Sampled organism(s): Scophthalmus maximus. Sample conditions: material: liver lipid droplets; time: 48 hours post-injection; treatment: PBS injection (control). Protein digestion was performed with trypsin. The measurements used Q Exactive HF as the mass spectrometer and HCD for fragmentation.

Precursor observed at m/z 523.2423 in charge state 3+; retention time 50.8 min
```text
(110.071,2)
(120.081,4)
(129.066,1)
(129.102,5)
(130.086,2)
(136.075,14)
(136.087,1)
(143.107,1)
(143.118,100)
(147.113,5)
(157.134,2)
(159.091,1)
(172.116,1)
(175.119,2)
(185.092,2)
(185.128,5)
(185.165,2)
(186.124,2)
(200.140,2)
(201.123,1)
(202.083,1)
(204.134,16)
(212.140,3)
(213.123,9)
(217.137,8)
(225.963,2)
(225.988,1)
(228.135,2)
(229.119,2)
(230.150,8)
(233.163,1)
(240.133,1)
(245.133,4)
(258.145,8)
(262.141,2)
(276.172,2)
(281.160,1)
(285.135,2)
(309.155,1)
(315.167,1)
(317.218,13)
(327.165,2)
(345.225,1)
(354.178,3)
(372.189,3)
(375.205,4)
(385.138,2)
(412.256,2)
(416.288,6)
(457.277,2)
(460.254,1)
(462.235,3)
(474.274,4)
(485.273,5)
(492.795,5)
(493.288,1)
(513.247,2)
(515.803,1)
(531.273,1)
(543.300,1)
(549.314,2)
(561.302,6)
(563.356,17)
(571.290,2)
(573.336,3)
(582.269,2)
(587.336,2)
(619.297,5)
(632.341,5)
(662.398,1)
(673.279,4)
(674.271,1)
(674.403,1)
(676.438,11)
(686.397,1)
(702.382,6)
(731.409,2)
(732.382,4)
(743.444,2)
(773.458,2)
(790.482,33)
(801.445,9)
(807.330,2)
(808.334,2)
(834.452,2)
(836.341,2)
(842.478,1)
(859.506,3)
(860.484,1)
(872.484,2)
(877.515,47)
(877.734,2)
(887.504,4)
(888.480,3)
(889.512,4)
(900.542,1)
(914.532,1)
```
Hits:
1. HFIDC(cam)YLDELDK (confidence 90%)
Explained intensity: 11%; Cleavages seen: 7 of 11; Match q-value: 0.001
Labelled peaks:
ion	m/z
y1+	147.113
y2+	262.141
y5+	619.297
y6+	732.382
b2+	285.135
b4+	513.247
b5+	673.279
b6+	836.341
y1-H2O+	129.102
y1-NH3+	130.086
imm(H)	110.071
imm(F)	120.081
imm(Y)	136.075